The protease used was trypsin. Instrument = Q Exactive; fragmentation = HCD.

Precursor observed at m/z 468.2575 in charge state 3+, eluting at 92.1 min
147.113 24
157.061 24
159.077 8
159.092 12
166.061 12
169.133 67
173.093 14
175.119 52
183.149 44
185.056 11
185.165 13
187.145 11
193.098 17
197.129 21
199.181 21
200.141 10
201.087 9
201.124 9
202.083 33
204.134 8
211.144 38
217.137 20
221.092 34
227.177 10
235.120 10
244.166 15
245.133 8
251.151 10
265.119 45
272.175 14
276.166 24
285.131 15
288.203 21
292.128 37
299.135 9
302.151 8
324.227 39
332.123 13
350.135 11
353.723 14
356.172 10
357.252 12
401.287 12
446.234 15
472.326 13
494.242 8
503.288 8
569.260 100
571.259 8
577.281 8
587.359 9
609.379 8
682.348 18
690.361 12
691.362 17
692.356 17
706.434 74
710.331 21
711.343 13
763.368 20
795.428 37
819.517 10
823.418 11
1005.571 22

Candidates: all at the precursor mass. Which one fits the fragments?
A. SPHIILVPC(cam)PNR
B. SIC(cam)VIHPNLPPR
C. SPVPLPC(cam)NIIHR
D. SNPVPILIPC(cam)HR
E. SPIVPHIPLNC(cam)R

D, which is SNPVPILIPC(cam)HR.

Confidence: confident
Ion assignments: 175.119 y1, 569.260 y4, 285.131 y4 2+, 682.348 y5, 795.428 y6, 1005.571 y8, 503.288 y8 2+, 202.083 b2, 299.135 b3, 185.056 b2-NH3, 324.227 internal PIL